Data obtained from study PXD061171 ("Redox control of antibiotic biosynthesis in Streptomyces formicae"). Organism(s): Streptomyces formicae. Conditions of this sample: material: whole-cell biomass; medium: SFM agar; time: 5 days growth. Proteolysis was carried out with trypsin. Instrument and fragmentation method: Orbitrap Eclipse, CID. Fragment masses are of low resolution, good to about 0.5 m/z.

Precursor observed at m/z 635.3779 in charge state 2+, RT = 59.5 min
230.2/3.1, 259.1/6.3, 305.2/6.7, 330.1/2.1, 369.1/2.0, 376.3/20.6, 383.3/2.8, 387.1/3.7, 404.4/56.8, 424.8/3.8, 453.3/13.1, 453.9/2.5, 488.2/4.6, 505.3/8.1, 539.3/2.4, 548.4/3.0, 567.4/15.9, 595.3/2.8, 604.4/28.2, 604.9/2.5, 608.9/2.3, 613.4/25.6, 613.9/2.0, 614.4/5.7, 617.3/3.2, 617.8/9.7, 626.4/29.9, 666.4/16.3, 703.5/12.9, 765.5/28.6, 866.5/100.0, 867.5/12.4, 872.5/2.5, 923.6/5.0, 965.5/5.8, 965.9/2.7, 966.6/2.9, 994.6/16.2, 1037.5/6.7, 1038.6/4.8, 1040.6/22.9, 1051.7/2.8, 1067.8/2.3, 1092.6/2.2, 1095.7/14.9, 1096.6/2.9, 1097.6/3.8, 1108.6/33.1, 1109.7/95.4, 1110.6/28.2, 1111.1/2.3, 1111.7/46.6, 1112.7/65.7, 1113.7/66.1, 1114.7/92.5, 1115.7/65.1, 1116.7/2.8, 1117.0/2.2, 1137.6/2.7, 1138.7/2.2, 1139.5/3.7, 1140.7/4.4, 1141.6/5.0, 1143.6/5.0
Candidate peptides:
1) [+304.2071]-VYVVTGATR, 99%
Mods: a TMTpro tag on the N-terminus | Theoretical neutral mass: 1268.7413 Da | Precursor error: -0.1 ppm | Intensity explained: 36% | Cleavages seen: 7 of 8 | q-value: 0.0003
Fragment annotation:
230.2/3.1 unknown, 259.1/6.3 y2-NH3, 305.2/6.7 unknown, 330.1/2.1 y3-NH3, 369.1/2.0 unknown, 376.3/20.6 a1, 383.3/2.8 unknown, 387.1/3.7 y4-NH3, 404.4/56.8 b1 or y4, 424.8/3.8 unknown, 453.3/13.1 unknown, 453.9/2.5 unknown, 488.2/4.6 y5-NH3, 505.3/8.1 y5, 539.3/2.4 unknown, 548.4/3.0 unknown, 567.4/15.9 b2, 595.3/2.8 unknown, 604.4/28.2 y6, 604.9/2.5 unknown, 608.9/2.3 unknown, 613.4/25.6 unknown, 613.9/2.0 unknown, 614.4/5.7 unknown, 617.3/3.2 unknown, 617.8/9.7 unknown, 626.4/29.9 precursor-H2O²⁺, 666.4/16.3 b3, 703.5/12.9 y7, 765.5/28.6 b4, 866.5/100.0 y8, 867.5/12.4 y8 isotope, 872.5/2.5 unknown, 923.6/5.0 b6, 965.5/5.8 unknown, 965.9/2.7 unknown, 966.6/2.9 unknown, 994.6/16.2 b7, 1037.5/6.7 unknown, 1038.6/4.8 unknown, 1040.6/22.9 unknown, 1051.7/2.8 unknown, 1067.8/2.3 unknown, 1092.6/2.2 unknown, 1095.7/14.9 b8, 1096.6/2.9 b8 isotope, 1097.6/3.8 unknown, 1108.6/33.1 unknown, 1109.7/95.4 unknown, 1110.6/28.2 unknown, 1111.1/2.3 unknown, 1111.7/46.6 unknown, 1112.7/65.7 unknown, 1113.7/66.1 unknown, 1114.7/92.5 unknown, 1115.7/65.1 unknown, 1116.7/2.8 unknown, 1117.0/2.2 unknown, 1137.6/2.7 unknown, 1138.7/2.2 unknown, 1139.5/3.7 unknown, 1140.7/4.4 unknown, 1141.6/5.0 unknown, 1143.6/5.0 unknown